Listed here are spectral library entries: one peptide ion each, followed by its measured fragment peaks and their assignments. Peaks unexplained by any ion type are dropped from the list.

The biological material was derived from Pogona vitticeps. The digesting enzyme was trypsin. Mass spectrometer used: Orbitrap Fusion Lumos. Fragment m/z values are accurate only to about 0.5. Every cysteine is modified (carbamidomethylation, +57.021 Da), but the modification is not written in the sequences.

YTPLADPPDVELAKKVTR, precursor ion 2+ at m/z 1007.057
[
677.1,71 <y12²⁺>;
702.5,4 <y6>;
815.6,5 <y7>;
875.2,24 <y16²⁺>;
944.7,7 <y8>;
970.6,5 <b9>;
1043.7,9 <y9>;
1237.8,4 <y11-H2O>;
1255.8,18 <y11>;
1352.8,100 <y12>;
1467.9,17 <y13>;
1538.9,10 <y14>
]
Est. probability: 99%

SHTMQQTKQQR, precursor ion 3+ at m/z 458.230
[
157.1,6 <y1-H2O>;
175.1,9 <y1>;
197.2,10 <a2>;
207.1,5 <b2-H2O>;
225.1,54 <b2>;
303.3,11 <y2>;
308.2,7 <b3-H2O>;
326.1,10 <b3>;
414.2,8 <y3-NH3>;
429.5,60 <y10³⁺>;
431.3,37 <y3>;
432.3,8 <y3+i>;
439.2,13 <b4-H2O>;
452.3,100 <prec-H2O³⁺>;
524.5,32 <y8²⁺>;
559.3,30 <y4>;
566.0,28 <y9-H2O²⁺>;
575.0,97 <y9²⁺>;
585.3,13 <b5>;
660.4,37 <y5>;
713.2,6 <b6>;
770.4,10 <y6-H2O>;
788.5,37 <y6>;
899.5,8 <y7-NH3>;
916.5,26 <y7>
]
Est. probability: 99%

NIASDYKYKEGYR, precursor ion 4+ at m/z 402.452
[
157.2,7 <y1-H2O>;
175.3,13 <y1>;
200.3,40 <a2>;
228.2,8 <b2>;
369.9,100 <y8³⁺>;
395.3,35 <y3>;
408.4,43 <y6²⁺>;
437.2,46 <y10³⁺>;
460.6,33 <y11³⁺>;
472.5,56 <y7²⁺>;
506.3,6 <y4-H2O>;
524.3,45 <y4>;
554.0,70 <y8²⁺>;
602.5,10 <y9-H2O²⁺>;
611.6,57 <y9²⁺>;
652.4,28 <y5>;
655.0,92 <y10²⁺>;
690.5,18 <y11²⁺>;
815.4,62 <y6>;
943.5,11 <y7>
]
Est. probability: 99%

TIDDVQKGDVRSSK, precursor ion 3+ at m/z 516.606
[
187.2,26 <a2>;
215.2,5 <b2>;
330.2,3 <b3>;
445.2,3 <b4>;
552.5,9 <y10²⁺>;
576.3,10 <y5>;
610.1,14 <y11²⁺>;
667.6,100 <y12²⁺>;
724.1,12 <y13²⁺>;
748.4,7 <y7>;
876.5,6 <y8>;
972.4,3 <b9>
]
Est. probability: 99%

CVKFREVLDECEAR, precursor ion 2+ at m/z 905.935
[
175.2,12 <y1>;
232.2,12 <a2>;
246.2,20 <y2>;
535.4,16 <b4 or y4>;
646.3,7 <y5-H2O>;
664.4,60 <y5>;
691.5,9 <b5>;
776.7,15 <y12²⁺>;
779.5,9 <y6>;
874.3,8 <y7-H2O>;
892.5,13 <y7>;
897.3,100 <prec-H2O²⁺>;
974.6,8 <y8-NH3>;
991.5,16 <y8>;
1004.6,8 <a8>;
1014.7,7 <b8-H2O>;
1032.6,15 <b8>;
1102.6,7 <y9-H2O>;
1120.5,24 <y9>;
1130.6,11 <b9-NH3>;
1147.6,96 <b9>;
1248.7,8 <a10>;
1259.7,14 <b10-NH3 or y10-NH3>;
1276.6,23 <y10 or b10>;
1406.7,20 <y11-NH3>;
1534.8,10 <y12-NH3>;
1548.8,6 <b12-NH3>;
1565.7,40 <b12>;
1636.8,13 <b13>
]
Est. probability: 99%

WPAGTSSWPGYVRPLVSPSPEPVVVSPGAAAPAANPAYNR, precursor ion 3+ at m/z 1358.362
[
355.2,4 <b3>;
513.3,2 <b5>;
582.3,2 <b6-H2O>;
620.3,7 <y5>;
669.3,4 <b7-H2O>;
734.5,3 <y6>;
805.4,4 <y7>;
845.4,5 <a8>;
855.4,6 <b8-H2O>;
873.4,7 <b8>;
876.4,2 <y8>;
956.4,3 <y9-NH3>;
973.5,34 <y9>;
1044.5,16 <y10>;
1115.7,16 <y11>;
1126.8,16 <b21²⁺>;
1186.7,8 <y12>;
1224.9,17 <b23²⁺>;
1243.6,10 <y13>;
1274.4,19 <b24²⁺>;
1323.9,19 <b25²⁺>;
1340.7,79 <y14>;
1367.4,14 <b26²⁺>;
1393.0,9 <y28²⁺>;
1415.8,2 <b27²⁺>;
1427.7,54 <y15>;
1445.8,5 <b13>;
1526.8,32 <y16>;
1601.1,100 <y32²⁺>;
1625.9,15 <y17>;
1637.9,3 <b15-H2O>;
1655.9,4 <b15>;
1694.1,17 <y33²⁺>;
1727.0,6 <a16>;
1780.7,16 <y35²⁺>;
1821.9,19 <y19>;
1831.7,9 <y36²⁺>;
1841.9,8 <b17>;
1860.1,23 <y37²⁺>;
1895.7,18 <y38²⁺>
]
Est. probability: 99%